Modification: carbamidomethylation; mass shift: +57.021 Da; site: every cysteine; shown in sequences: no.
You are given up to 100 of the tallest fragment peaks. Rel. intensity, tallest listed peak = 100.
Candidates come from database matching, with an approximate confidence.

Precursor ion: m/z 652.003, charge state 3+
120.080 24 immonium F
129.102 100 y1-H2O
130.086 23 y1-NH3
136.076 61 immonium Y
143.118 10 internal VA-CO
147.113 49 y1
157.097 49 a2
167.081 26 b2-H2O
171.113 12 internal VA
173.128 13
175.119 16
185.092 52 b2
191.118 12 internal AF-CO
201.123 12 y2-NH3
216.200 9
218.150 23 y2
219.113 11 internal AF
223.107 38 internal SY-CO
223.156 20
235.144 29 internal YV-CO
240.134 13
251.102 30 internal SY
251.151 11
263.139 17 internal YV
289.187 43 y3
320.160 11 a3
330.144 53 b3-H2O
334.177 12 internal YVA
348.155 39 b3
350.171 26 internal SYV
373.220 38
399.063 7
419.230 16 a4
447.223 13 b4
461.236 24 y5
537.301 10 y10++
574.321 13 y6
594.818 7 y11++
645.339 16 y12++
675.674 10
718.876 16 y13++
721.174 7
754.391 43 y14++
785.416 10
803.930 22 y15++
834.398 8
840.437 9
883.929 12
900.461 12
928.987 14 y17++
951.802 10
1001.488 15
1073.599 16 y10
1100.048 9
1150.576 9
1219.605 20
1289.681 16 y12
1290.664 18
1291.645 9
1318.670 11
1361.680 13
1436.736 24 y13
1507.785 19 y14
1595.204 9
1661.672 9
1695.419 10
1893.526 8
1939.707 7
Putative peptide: PSYVAFTDTERLIGDAAK
Estimated probability: 99%
PTMs: none
Formula: C87H136N22O29
Intensity explained: 75%
Cleavages seen: 13 of 17
Precursor neutral mass: 1952.987 Da
Residues whose order the peaks leave open: T9-L12, G14-D15

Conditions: The sample was taken from Homo sapiens. Peptides were fragmented with HCD.